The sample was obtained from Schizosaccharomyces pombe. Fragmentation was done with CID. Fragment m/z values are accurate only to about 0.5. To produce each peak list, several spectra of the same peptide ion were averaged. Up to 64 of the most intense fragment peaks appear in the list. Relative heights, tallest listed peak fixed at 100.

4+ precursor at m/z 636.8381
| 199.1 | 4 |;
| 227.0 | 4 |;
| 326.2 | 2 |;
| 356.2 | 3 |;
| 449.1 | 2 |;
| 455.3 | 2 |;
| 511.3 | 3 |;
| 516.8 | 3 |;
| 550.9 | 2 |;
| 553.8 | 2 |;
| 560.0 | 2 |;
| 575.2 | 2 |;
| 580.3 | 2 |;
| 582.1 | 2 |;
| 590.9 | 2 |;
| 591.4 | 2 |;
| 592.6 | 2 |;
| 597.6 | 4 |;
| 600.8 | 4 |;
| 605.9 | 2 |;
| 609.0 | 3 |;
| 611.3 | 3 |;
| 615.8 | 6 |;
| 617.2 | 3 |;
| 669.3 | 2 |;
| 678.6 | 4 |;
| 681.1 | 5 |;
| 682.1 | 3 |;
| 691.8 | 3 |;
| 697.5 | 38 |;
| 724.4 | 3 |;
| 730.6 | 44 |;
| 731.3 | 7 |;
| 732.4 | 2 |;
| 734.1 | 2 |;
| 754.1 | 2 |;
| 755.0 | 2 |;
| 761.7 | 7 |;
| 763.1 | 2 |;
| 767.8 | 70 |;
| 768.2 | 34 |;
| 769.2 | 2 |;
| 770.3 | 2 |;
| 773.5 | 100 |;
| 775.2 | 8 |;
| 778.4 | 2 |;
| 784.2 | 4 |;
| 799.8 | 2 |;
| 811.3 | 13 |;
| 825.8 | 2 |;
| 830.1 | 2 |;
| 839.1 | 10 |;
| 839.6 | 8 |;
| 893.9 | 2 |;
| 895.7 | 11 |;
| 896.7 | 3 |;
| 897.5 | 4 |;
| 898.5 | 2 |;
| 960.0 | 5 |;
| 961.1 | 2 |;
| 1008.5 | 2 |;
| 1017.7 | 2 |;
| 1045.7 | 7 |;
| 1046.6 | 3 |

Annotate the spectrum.
784.2 = y6 | 897.5 = y7 | 839.1 = y14^2 | 895.7 = y15^2 | 960.0 = y16^2 | 1045.7 = y18^2 | 697.5 = y18^3 | 773.5 = y20^3 | 811.3 = y21^3 | 227.0 = b2 | 356.2 = b3 | 767.8 = b14^2 | 199.1 = a2 | 730.6 = y19^3 or y12^2 | 898.5 = y7 isotope

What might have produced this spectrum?
LLEVGNEIESVTHLIIDEVHER - 99%